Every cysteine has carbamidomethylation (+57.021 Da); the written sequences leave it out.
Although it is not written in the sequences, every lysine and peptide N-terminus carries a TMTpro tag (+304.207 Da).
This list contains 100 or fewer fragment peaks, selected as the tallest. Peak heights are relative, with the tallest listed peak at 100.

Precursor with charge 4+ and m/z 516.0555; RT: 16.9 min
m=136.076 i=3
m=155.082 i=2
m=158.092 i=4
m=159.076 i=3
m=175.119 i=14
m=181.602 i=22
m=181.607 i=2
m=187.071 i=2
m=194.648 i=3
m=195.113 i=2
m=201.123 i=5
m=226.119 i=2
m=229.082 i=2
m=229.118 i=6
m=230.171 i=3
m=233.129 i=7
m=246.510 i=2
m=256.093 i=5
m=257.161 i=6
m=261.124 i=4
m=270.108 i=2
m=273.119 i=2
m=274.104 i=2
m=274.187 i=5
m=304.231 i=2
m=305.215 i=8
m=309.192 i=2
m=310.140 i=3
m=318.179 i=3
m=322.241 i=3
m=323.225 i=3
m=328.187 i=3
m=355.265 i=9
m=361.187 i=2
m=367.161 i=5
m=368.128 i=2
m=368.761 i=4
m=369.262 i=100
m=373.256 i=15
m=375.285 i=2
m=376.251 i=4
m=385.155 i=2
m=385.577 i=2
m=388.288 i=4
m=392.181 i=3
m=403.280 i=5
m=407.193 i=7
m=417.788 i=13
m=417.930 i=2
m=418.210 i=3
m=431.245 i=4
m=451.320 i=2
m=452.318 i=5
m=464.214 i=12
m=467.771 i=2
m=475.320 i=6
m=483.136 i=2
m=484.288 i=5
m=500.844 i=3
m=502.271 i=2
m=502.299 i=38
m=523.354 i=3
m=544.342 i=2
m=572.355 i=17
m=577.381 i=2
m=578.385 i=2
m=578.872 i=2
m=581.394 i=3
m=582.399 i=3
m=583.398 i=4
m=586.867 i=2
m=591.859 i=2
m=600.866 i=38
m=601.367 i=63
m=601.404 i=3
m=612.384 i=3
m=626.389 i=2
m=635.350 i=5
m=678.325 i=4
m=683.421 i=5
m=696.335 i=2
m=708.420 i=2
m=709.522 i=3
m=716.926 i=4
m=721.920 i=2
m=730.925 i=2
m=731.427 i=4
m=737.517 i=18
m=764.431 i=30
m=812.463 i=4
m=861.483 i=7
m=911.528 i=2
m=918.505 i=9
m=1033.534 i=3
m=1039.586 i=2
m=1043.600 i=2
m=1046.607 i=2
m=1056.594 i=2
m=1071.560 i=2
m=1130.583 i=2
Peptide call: KPPPDGPYVEVVR [almost certain]
Mods: only the fixed ones | Calculated monoisotopic mass: 2060.1916 Da | Precursor error: +0.6 ppm | Matched intensity: 72% | Cleavages seen: 12 of 12 | Protein's organism: Mus musculus | Observed mass: 2060.193 Da | Residues the ladder does not order: none
Annotated peaks: 175.119 (y1) | 274.187 (y2) | 373.256 (y3) | 502.299 (y4) | 601.367 (y5) | 764.431 (y6) | 861.483 (y7) | 431.245 (y7++) | 918.505 (y8) | 1033.534 (y9) | 1130.583 (y10) | 737.517 (b1) | 369.262 (b1++) | 417.788 (b2++) | 572.355 (b5++) | 600.866 (b6++) | 730.925 (b8++) | 158.092 (y1-NH3) | 257.161 (y2-NH3) | 484.288 (y4-H2O) | 591.859 (b6-H2O++) | 721.920 (b8-H2O++) | 709.522 (a1) | 155.082 (int(GP)) | 195.113 (int(PP)) | 201.123 (int(VE-CO)) | 229.118 (int(VE)) | 233.129 (int(PY-CO)) | 261.124 (int(PY)) | 270.108 (int(PDG)) | 310.140 (int(PPD)) | 328.187 (int(VEV)) | 367.161 (int(PPDG)) | 392.181 (int(YVE)) | 407.193 (int(PPPD)) | 464.214 (int(PPPDG)) | 136.076 (Y immonium) | 305.215 (intact tag) | 731.427 (b8++ M+1)

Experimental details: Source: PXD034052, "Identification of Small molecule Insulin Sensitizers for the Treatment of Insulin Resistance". Origin (species): Mus musculus. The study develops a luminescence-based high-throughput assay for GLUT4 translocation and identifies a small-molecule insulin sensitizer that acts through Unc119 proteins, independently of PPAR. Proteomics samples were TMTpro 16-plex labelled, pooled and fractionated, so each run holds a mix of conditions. Conditions of this sample: multiplex: pooled TMTpro-16plex channels of mixed experimental conditions. Protein cleavage by trypsin. Fragment spectra were generated by HCD and measured on Orbitrap Eclipse.